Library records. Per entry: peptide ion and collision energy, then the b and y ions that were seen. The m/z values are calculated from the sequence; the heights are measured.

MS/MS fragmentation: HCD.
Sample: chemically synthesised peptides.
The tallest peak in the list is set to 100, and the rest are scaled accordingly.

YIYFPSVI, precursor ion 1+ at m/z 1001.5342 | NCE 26
231.17 6 y2
277.15 23 b2
318.20 2 y3
415.26 100 y4
440.22 45 b3
562.32 26 y5
587.29 13 b4
684.34 3 b5
725.39 5 y6
771.37 2 b6
870.44 7 b7

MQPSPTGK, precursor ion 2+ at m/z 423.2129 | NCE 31
147.11 8 y1
204.13 3 y2
260.11 26 b2
293.66 9 y6²⁺
402.23 45 y4
489.27 13 y5
586.32 100 y6

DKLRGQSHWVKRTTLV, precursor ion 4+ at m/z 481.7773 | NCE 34
118.09 100 y1
231.17 13 y2
244.13 8 b2
257.16 5 b4²⁺
285.67 1 b5²⁺
308.17 3 b8³⁺
349.70 1 b6²⁺
357.21 3 b3
359.23 3 y6²⁺
370.19 11 b9³⁺
393.22 2 b7²⁺
408.77 2 y7²⁺
461.75 98 b8²⁺
471.27 3 y12³⁺
497.95 7 b12³⁺
501.81 18 y8²⁺
513.31 12 b4
523.30 9 y13³⁺
531.63 3 b13³⁺
554.79 25 b9²⁺
560.99 98 y14³⁺
565.31 34 b14³⁺
570.34 4 b5
570.34 4 y9²⁺
589.37 9 y5
603.01 43 b15³⁺
603.69 30 y15³⁺
613.85 2 y10²⁺
698.39 4 b6
706.39 3 y12²⁺
717.46 33 y6
785.43 4 b7
816.53 20 y7
847.47 3 b14²⁺
922.49 6 b8
1002.61 5 y8
1108.56 1 b9

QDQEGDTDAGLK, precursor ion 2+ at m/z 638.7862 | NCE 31
147.11 34 y1
244.09 37 b2
260.20 8 y2
317.22 19 y3
372.15 12 b3
388.26 34 y4
503.28 10 y5
604.33 35 y6
719.36 22 y7
776.38 100 y8
905.42 62 y9
1033.48 17 y10
1148.51 10 y11